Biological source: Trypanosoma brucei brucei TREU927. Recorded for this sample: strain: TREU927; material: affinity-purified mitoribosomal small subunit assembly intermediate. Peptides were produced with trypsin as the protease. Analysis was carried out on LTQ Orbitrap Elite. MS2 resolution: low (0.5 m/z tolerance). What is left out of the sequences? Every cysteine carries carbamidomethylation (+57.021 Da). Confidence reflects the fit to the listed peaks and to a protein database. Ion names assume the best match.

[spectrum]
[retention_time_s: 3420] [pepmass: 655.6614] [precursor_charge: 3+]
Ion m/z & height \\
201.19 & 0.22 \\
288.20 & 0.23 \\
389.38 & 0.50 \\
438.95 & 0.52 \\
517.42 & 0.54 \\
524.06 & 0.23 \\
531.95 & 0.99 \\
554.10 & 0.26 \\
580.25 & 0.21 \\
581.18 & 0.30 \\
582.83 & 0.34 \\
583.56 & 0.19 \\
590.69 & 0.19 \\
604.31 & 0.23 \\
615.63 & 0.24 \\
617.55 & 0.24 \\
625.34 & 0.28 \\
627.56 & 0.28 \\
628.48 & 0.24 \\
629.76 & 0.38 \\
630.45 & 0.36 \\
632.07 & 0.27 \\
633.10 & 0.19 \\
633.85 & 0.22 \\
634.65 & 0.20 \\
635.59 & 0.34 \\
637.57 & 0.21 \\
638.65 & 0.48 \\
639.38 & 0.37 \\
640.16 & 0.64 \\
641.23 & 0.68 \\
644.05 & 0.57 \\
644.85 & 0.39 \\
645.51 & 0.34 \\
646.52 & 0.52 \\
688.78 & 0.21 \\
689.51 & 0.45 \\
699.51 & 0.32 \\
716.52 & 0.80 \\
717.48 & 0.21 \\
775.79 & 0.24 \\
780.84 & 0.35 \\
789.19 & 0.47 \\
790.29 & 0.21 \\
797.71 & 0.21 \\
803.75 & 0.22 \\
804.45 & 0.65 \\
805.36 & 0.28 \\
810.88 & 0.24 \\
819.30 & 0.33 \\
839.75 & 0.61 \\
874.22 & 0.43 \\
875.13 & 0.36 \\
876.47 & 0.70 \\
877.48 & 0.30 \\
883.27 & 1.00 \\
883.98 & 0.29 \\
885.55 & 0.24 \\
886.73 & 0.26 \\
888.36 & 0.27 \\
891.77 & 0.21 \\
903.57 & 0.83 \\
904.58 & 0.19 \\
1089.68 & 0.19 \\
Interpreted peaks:
288.20 → y2
389.38 → y3
517.42 → y4
645.51 → y5
716.52 → y6
876.47 → y7
438.95 → y7(2+)
531.95 → y8(2+)
688.78 → y11(2+)
819.30 → y13(2+)
883.27 → y14(2+)
201.19 → b2
689.51 → b6
804.45 → b7
903.57 → b8
1089.68 → b9
625.34 → b10(2+)
789.19 → b13(2+)
839.75 → b14(2+)
885.55 → b8-H2O
717.48 → y6 13C
805.36 → b7 13C
877.48 → y7 13C
904.58 → b8 13C
Sequences that fit:
#1 TVQFNVDVWCAQQTLR 99%
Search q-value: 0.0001 | Protein match: Uncharacterized protein (Tb08.4A8.150, Q57UZ6)